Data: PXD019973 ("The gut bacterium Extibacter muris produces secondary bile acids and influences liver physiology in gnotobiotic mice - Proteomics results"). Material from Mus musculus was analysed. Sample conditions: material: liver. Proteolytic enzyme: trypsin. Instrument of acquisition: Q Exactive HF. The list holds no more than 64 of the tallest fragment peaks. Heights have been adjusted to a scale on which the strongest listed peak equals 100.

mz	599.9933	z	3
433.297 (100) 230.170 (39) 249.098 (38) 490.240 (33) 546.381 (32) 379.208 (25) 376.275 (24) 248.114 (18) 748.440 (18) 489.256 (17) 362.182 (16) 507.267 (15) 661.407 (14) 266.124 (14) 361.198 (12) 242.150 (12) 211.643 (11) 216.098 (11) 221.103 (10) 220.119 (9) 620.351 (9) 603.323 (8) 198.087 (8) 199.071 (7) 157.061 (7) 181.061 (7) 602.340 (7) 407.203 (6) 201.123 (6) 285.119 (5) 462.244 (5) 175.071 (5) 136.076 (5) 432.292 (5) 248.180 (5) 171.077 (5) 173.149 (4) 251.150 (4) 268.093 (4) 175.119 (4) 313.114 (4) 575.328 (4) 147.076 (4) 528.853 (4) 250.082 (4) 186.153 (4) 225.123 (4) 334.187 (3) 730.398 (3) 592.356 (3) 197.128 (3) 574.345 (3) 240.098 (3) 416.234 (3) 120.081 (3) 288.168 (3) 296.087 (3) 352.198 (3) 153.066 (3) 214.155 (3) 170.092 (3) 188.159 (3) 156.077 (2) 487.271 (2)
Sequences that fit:
1. QHLQIQSSQSDLGK(tmt) (99%)
Mods: a TMT 6/10/11-plex tag on K14 | Molecular formula: C73[13C]4H129N22[15N]O26 | Precursor error: -0.2 ppm | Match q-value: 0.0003 | Protein: Glycine N-acyltransferase-like protein Keg1 (Keg1, Q9DCY0) | Protein positions: 99-112 | Species: Mus musculus | Observed mass: 1796.958 Da | Residues the ladder does not order: Q1-H2, Q6-Q9
Annotated peaks: 433.297 y2, 230.170 tag ion, 249.098 b2-NH3, 490.240 b4-NH3, 546.381 y3, 379.208 b3, 376.275 y1, 248.114 b2-H2O, 748.440 y5, 489.256 b4-H2O, 362.182 b3-NH3, 507.267 b4, 661.407 y4, 266.124 b2, 361.198 b3-H2O, 242.150 internal LQ, 216.098 internal QS, 620.351 b5, 603.323 b5-NH3, 198.087 internal QS-H2O, 157.061 internal SS-H2O, 602.340 b5-H2O, 175.071 internal SS, 251.150 internal HL, 147.076 internal SS-CO, 730.398 b6-H2O, 592.356 a5, 214.155 internal LQ-CO